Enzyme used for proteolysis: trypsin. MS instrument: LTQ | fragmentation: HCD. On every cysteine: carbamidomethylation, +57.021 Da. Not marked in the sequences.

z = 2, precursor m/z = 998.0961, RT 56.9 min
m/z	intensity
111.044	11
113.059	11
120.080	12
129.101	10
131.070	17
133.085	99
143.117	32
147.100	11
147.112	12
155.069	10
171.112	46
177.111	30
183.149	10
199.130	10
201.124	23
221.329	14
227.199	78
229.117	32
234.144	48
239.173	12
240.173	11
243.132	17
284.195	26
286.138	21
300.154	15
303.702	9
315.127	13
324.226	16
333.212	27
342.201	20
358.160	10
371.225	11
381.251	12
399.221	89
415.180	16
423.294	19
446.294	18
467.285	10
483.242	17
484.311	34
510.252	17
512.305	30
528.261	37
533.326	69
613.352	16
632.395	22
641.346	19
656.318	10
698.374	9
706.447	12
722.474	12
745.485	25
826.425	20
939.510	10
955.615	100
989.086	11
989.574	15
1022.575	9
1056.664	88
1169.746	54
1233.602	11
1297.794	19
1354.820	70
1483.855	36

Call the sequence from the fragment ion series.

A neutral mass of 1994.178 Da follows from the precursor at m/z 998.0961 with charge 2+.

y series | from C-terminus | start H2O + H+ (19.018):
y1 147.112: +128.094 = K
y2 234.144: +87.032 = S
y3 333.212: +99.068 = V
y4 446.294: +113.082 = L/I
y5 533.326: +87.032 = S
y6 632.395: +99.069 = V
y7 745.485: +113.090 = L/I
y9 955.615: +210.130 = possibly L/I + P
y10 1056.664: +101.049 = T
y11 1169.746: +113.082 = L/I
y12 1297.794: +128.048 = Q
y13 1354.820: +57.026 = G
y14 1483.855: +129.035 = E
Gap between the last y ion and the whole peptide (MH+): 511.33 = a stretch that the mass alone does not identify

b series, reading in from the N-terminus, initial value a proton (1.007):
b2 171.112: +170.105 = possibly A + V, or G + L/I
b3 284.195: +113.083 = L/I
b4 399.221: +115.026 = D
b5 512.305: +113.084 = L/I
b6 641.346: +129.041 = E
b7 698.374: +57.028 = G
b8 826.425: +128.051 = Q
b9 939.510: +113.085 = L/I

These steps get as far as <170.105>LDLEGQLT<210.130>LVSLVSK, leaving the gaps open. Each L may be isoleucine.

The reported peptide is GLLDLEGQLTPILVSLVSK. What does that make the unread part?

- GL: calculated 170.106, observed 170.105
- PI: calculated 210.137, observed 210.130
Calculated mass 1994.166 Da; observed 1994.178 Da.

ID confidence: 99%
Assignments: y1-H2O (129.101); a2 (143.117); y1 (147.112); b2 (171.112); int SL (201.124); int LD (229.117); y2 (234.144); int LE (243.132); b3 (284.195); int LEG (300.154); int EGQ (315.127); int PIL (324.226); y3 (333.212); int LLD (342.201); int DLE (358.160); a4 (371.225); b4 (399.221); int DLEG (415.180); int PILV (423.294); y4 (446.294); a5 (484.311); b5 (512.305); y5 (533.326); a6 (613.352); y6 (632.395); b6 (641.346); b7 (698.374); y7 (745.485); b8 (826.425); b9 (939.510); y9 (955.615); prec-H2O++ (989.086); prec-NH3++ (989.574); y10 (1056.664); y11 (1169.746); y12 (1297.794); y13 (1354.820); y14 (1483.855)